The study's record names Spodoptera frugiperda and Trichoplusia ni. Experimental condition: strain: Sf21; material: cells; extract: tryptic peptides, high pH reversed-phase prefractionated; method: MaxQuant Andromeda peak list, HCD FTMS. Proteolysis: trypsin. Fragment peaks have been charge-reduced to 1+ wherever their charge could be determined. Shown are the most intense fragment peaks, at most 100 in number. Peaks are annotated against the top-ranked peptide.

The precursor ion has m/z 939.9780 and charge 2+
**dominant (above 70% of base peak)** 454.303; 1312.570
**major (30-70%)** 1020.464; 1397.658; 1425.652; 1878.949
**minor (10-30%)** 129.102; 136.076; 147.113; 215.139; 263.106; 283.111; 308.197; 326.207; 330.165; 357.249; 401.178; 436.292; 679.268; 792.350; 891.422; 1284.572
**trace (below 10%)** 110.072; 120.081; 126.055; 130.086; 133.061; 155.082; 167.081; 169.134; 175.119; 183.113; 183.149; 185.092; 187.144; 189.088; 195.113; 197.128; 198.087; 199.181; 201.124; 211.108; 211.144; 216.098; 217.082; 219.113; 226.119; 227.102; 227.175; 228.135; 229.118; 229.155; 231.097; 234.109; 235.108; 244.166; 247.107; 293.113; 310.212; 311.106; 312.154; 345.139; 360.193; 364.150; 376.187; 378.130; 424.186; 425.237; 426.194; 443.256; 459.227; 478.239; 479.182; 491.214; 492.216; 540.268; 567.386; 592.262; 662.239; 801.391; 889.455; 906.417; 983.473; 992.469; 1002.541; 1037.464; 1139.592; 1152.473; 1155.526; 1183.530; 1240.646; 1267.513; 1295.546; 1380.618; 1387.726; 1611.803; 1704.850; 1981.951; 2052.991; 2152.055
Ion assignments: 147.113 is y1, 357.249 is y3, 454.303 is y4, 567.386 is y5, 401.178 is b3, 679.268 is b5, 792.350 is b6, 891.422 is b7, 1020.464 is b8, 1183.530 is b9, 592.262 is b9++, 1312.570 is b10, 1425.652 is b11, 129.102 is y1-H2O, 130.086 is y1-NH3, 436.292 is y4-H2O, 1704.850 is y14-H2O, 662.239 is b5-NH3, 1295.546 is b10-NH3, 992.469 is a8, 1155.526 is a9, 1284.572 is a10, 1397.658 is a11, 1878.949 is prec, 183.149 is internal LP-CO, 195.113 is internal PP, 201.124 is internal DI-CO, 211.144 is internal LP, 229.118 is internal DI, 293.113 is internal EY, 308.197 is internal LPP, 136.076 is imm Y
Sequence: REDYDIVEYELPPLK, 0.99
Modified residues: none; Calculated mass: 1877.9411 Da; Error: +0.2 ppm; Backbone bonds with an ion: 10 of 14; Stretches of unproven order: R1-D3, Y4-D5, P13-L14